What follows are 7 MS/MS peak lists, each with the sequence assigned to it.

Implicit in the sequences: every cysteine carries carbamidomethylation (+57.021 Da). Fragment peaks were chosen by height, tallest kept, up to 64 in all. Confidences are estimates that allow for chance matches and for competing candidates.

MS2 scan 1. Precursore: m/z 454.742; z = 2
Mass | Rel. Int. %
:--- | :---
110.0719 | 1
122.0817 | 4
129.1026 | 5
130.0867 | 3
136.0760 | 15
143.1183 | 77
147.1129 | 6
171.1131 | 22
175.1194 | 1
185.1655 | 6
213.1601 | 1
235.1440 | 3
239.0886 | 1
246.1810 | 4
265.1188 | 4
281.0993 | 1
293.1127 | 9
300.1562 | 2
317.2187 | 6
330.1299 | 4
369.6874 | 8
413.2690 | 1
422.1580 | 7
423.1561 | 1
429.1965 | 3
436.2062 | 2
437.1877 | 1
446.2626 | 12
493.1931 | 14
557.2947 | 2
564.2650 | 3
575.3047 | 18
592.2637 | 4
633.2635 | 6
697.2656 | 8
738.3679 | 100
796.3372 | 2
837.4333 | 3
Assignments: 129.1026 (y(1)-H2O); 130.0867 (y(1)-NH3); 136.0760 (imm(Y)); 143.1183 (a(2)); 147.1129 (y(1)); 171.1131 (b(2)); 246.1810 (y(2)); 265.1188 (internal-YE-CO); 293.1127 (internal-YE); 300.1562 (internal-EAV); 317.2187 (y(3)); 330.1299 (internal-EEA); 369.6874 (y(6)++); 422.1580 (internal-YEE); 429.1965 (internal-EEAV); 446.2626 (y(4)); 493.1931 (internal-YEEA); 557.2947 (y(5)-H2O); 564.2650 (a(5)); 575.3047 (y(5)); 592.2637 (b(5)); 738.3679 (y(6)); 837.4333 (y(7))
Suggested sequence: AVYEEAVK
Estimated probability: 0.99
Formula: C41H65N9O14
Calculated mass: 907.4651 Da
Bonds covered: 7 of 7
Protein match: U3 small nucleolar RNA-associated protein 6 homolog (UTP6, Q9NYH9)

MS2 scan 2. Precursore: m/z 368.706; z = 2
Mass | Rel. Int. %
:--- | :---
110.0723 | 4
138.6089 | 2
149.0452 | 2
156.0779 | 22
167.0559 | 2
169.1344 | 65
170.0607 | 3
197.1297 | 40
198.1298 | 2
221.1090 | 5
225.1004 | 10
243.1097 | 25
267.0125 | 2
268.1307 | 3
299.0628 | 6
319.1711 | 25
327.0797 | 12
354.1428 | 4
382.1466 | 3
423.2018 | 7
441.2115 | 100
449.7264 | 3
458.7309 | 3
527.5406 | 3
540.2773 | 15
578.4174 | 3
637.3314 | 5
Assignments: 110.0723 (imm(H)); 156.0779 (y(1)); 169.1344 (a(2)); 197.1297 (b(2)); 221.1090 (y(4)++); 225.1004 (y(2)-H2O); 243.1097 (y(2)); 319.1711 (y(6)++); 423.2018 (y(4)-H2O); 441.2115 (y(4)); 540.2773 (y(5)); 637.3314 (y(6))
Suggested sequence: VPVPTSH
Estimated probability: 0.99
Formula: C33H53N9O10
Calculated mass: 735.3915 Da
Bonds covered: 5 of 6
Protein match: Coiled-coil domain-containing protein 28B (CCDC28B, Q9BUN5)

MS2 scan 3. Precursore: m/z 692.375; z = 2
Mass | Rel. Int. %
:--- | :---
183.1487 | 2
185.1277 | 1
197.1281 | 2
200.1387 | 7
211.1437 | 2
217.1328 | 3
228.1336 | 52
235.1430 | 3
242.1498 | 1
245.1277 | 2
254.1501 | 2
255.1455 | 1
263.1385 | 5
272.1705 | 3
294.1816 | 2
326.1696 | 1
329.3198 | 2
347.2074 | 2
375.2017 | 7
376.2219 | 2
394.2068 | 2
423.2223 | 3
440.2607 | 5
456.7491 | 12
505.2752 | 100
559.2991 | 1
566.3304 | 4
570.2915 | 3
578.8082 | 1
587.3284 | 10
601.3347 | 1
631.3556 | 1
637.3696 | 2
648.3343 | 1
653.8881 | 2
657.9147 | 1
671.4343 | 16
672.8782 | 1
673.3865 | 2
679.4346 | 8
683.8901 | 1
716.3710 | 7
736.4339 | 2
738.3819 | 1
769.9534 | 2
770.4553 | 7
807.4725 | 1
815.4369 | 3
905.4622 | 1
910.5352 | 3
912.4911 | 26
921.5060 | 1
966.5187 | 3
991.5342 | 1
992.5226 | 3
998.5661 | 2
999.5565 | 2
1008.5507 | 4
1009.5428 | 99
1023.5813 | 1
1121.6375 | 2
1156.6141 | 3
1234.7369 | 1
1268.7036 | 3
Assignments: 197.1281 (internal-PV); 200.1387 (a(2)); 217.1328 (internal-FP-CO); 228.1336 (b(2)); 245.1277 (internal-FP); 255.1455 (y(2)-NH3); 272.1705 (y(2)); 294.1816 (internal-PPV); 326.1696 (internal-PVE); 347.2074 (a(3)); 375.2017 (b(3)); 423.2223 (internal-PPVE); 440.2607 (y(4)); 456.7491 (y(8)++); 505.2752 (y(9)++); 570.2915 (y(10)-NH3++); 578.8082 (y(10)++); 587.3284 (y(5)); 716.3710 (y(6)); 815.4369 (y(7)); 912.4911 (y(8)); 991.5342 (y(9)-H2O); 992.5226 (y(9)-NH3); 1009.5428 (y(9)); 1156.6141 (y(10))
Suggested sequence: [+43.0058]-ALFPPVEFPAPR
Estimated probability: 0.99
Formula: C67H98N16O16
Calculated mass: 1382.7347 Da
Bonds covered: 8 of 11
Protein match: Fatty acid synthase (FASN, P49327)

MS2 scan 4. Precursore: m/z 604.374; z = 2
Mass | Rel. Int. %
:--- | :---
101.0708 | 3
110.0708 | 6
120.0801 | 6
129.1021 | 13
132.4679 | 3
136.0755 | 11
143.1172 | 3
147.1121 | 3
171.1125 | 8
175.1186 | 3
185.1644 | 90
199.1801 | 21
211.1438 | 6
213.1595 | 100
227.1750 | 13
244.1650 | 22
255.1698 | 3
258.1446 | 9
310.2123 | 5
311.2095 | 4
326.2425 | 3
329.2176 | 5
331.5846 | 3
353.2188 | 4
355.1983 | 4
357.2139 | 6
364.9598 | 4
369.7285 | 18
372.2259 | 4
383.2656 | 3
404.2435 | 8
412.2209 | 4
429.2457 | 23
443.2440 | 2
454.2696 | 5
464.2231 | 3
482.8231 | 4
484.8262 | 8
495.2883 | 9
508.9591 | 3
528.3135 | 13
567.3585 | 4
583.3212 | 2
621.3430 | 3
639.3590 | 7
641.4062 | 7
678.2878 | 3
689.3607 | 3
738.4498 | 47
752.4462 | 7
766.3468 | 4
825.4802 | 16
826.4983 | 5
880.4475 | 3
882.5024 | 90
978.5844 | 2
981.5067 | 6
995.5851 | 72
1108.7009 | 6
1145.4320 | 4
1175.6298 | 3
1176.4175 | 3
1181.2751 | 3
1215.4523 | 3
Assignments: 101.0708 (imm(Q)); 129.1021 (y(1)-H2O); 143.1172 (internal-IG-CO); 147.1121 (y(1)); 171.1125 (internal-IG); 185.1644 (a(2)); 199.1801 (internal-LI-CO); 211.1438 (internal-PL); 213.1595 (b(2)); 227.1750 (internal-LI); 244.1650 (y(2)); 258.1446 (internal-IGS); 310.2123 (internal-PLV); 326.2425 (b(3)); 355.1983 (y(3)-NH3); 369.7285 (y(7)++); 372.2259 (y(3)); 383.2656 (b(4)); 404.2435 (y(8)-H2O++); 412.2209 (y(4)-NH3); 429.2457 (y(4)); 495.2883 (internal-PLVGQ); 528.3135 (y(5)); 738.4498 (y(7)); 825.4802 (y(8)); 882.5024 (y(9)); 995.5851 (y(10))
Suggested sequence: VLIGSPLVGQPK
Estimated probability: 0.99
Formula: C56H98N14O15
Calculated mass: 1206.7336 Da
Bonds covered: 9 of 11
Protein match: Integrin alpha-1 (ITGA1, P56199)

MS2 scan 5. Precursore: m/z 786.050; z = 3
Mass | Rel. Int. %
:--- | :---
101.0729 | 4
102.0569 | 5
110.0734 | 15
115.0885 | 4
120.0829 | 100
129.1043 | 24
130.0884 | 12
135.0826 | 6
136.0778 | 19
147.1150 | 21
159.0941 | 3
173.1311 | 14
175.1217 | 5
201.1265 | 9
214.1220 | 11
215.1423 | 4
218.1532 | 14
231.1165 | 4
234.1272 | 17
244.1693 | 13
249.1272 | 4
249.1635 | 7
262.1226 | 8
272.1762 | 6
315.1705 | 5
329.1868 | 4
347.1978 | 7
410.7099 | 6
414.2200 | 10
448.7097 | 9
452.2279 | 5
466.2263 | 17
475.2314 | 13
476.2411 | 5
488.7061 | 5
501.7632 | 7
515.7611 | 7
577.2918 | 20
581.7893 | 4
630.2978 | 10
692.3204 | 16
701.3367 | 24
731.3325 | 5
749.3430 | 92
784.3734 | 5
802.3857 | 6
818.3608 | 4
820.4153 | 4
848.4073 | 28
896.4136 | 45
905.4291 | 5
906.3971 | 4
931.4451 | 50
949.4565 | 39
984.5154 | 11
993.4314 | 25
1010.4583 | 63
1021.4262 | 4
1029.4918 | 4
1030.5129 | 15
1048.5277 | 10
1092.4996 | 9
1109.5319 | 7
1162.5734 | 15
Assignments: 102.0569 (imm(E)); 110.0734 (imm(H)); 120.0829 (imm(F)); 129.1043 (y(1)-H2O); 130.0884 (y(1)-NH3); 136.0778 (imm(Y)); 147.1150 (y(1)); 201.1265 (y(2)-NH3); 214.1220 (internal-VN); 218.1532 (y(2)); 231.1165 (internal-FT-H2O); 234.1272 (internal-NF-CO); 249.1272 (internal-FT); 262.1226 (internal-NF); 315.1705 (internal-TVN); 329.1868 (y(3)-H2O); 347.1978 (y(3)); 414.2200 (internal-LYH); 448.7097 (y(8)++); 476.2411 (y(4)); 577.2918 (y(5)); 692.3204 (y(6)); 731.3325 (y(7)-H2O); 749.3430 (y(7)); 896.4136 (y(8)); 993.4314 (y(9)-NH3); 1010.4583 (y(9)); 1029.4918 (y(18)++); 1092.4996 (y(10)-NH3); 1109.5319 (y(10))
Suggested sequence: [+42.0106]-KKLYHSEAFTVNFGDTEEAK
Estimated probability: 0.98
Formula: C106H158N26O35
Calculated mass: 2355.1383 Da
Bonds covered: 11 of 19
Protein match: Alpha-1-antitrypsin (SERPINA1, P01009)

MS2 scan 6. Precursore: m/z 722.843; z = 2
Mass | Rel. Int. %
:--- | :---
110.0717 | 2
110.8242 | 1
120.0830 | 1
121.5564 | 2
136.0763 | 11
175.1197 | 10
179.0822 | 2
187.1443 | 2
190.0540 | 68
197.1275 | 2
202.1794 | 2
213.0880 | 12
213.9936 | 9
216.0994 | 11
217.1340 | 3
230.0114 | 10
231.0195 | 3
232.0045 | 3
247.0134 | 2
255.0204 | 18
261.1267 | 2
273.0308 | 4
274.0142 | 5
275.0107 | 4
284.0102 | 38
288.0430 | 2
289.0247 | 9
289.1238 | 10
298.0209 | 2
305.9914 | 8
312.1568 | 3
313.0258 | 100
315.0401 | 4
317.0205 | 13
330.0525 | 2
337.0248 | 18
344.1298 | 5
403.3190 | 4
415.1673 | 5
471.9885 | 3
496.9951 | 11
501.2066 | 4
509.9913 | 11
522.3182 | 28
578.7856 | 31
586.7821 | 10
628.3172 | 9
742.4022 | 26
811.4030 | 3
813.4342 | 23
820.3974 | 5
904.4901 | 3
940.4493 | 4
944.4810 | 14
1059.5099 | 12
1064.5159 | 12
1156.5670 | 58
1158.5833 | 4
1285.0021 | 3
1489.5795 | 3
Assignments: 110.0717 (imm(H)); 136.0763 (imm(Y)); 175.1197 (y(1)); 190.0540 (b(1)); 197.1275 (internal-VP); 213.0880 (internal-PD); 261.1267 (a(2)); 289.1238 (b(2)); 312.1568 (internal-VPD); 344.1298 (internal-PDM); 415.1673 (internal-PDMA); 501.2066 (b(4)); 522.3182 (y(4)); 578.7856 (y(10)++); 628.3172 (y(11)++); 742.4022 (y(6)); 813.4342 (y(7)); 944.4810 (y(8)); 1059.5099 (y(9)); 1156.5670 (y(10))
Suggested sequence: [+42.0106]-M[+15.9949]VPDMAGYPHIR
Estimated probability: 0.99
Formula: C63H97N17O18S2
Calculated mass: 1443.6639 Da
Bonds covered: 8 of 11
Protein match: E3 ubiquitin-protein ligase Arkadia (RNF111, Q6ZNA4)

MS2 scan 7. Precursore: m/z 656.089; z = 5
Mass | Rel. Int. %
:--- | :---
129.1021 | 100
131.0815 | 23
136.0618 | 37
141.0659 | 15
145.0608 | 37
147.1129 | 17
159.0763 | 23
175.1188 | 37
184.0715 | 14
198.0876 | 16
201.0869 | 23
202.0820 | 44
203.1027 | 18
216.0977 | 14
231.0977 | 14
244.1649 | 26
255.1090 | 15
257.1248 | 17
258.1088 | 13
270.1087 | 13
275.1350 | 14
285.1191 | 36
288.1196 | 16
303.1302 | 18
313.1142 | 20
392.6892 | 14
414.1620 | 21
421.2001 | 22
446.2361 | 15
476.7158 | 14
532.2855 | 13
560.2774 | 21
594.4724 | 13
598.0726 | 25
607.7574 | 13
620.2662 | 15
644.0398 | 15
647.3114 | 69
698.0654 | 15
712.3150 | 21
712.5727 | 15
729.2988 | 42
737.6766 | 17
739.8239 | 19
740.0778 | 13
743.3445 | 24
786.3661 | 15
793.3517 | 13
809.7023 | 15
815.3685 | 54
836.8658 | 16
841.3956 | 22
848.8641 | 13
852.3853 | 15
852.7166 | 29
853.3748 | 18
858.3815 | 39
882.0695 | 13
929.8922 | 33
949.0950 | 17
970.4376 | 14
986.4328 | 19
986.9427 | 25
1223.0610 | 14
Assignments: 131.0815 (internal-GT-CO); 141.0659 (internal-GT-H2O); 145.0608 (b(2)); 159.0763 (internal-GT); 175.1188 (y(1)); 184.0715 (b(3)-H2O); 198.0876 (internal-GGT-H2O); 201.0869 (internal-AE); 202.0820 (b(3)); 203.1027 (internal-TE-CO); 216.0977 (internal-GGT); 231.0977 (internal-TE); 258.1088 (internal-EGA); 270.1087 (internal-GTE-H2O); 275.1350 (a(4)); 285.1191 (b(4)-H2O); 288.1196 (internal-GTE); 303.1302 (b(4)); 392.6892 (y(7)++); 414.1620 (b(5)-H2O); 421.2001 (y(8)++); 446.2361 (y(4)); 476.7158 (y(9)-H2O++); 560.2774 (y(5)); 607.7574 (y(11)++); 620.2662 (y(17)+++); 647.3114 (y(6)); 729.2988 (y(13)++); 743.3445 (y(21)+++); 786.3661 (y(22)+++); 793.3517 (y(14)++); 815.3685 (y(23)+++); 836.8658 (y(15)++); 841.3956 (y(8)); 858.3815 (y(24)+++); 882.0695 (y(25)+++); 929.8922 (y(17)++); 949.0950 (y(28)+++); 970.4376 (y(9)); 986.4328 (y(18)++); 986.9427 (y(18)++ isotope)
Suggested sequence: SGGTEGGSAESEGAKIDASKNEEDEGHSNSSPR
Estimated probability: 0.99
Formula: C127H202N42O60
Calculated mass: 3275.4046 Da
Bonds covered: 22 of 32
Protein match: Heterogeneous nuclear ribonucleoprotein D0 (HNRNPD, Q14103)

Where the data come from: In terms of species, the sample is from Homo sapiens. The method of fragmentation was HCD.